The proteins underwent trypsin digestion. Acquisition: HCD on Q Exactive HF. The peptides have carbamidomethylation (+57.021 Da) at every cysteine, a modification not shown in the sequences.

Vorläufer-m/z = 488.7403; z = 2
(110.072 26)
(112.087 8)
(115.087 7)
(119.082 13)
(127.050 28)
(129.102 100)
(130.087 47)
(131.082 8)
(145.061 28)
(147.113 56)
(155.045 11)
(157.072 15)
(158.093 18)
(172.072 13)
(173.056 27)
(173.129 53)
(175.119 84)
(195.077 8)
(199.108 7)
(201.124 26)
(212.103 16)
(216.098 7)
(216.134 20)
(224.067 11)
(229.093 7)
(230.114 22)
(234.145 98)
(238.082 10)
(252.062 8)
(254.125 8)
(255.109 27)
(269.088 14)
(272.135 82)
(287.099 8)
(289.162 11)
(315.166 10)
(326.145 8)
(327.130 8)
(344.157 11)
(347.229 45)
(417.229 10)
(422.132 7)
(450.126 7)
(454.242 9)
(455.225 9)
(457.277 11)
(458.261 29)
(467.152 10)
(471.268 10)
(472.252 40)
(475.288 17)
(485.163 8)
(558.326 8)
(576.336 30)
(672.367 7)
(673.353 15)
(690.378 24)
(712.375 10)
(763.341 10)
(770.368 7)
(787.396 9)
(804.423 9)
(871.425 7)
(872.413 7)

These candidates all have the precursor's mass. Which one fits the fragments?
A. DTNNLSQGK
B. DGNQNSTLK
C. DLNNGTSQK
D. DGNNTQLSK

Choose D, DGNNTQLSK.

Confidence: secure
Identified fragments: 129.102 is y1-H2O, 130.087 is y1-NH3, 145.061 is a2, 147.113 is y1, 155.045 is b2-H2O, 173.056 is b2, 216.134 is y2-H2O, 234.145 is y2, 269.088 is b3-H2O, 287.099 is b3, 326.145 is internal NTQ-H2O, 344.157 is internal NTQ, 347.229 is y3, 457.277 is y4-H2O, 458.261 is y4-NH3, 475.288 is y4, 485.163 is b5-NH3, 558.326 is y5-H2O, 576.336 is y5, 672.367 is y6-H2O, 673.353 is y6-NH3, 690.378 is y6, 787.396 is y7-NH3, 804.423 is y7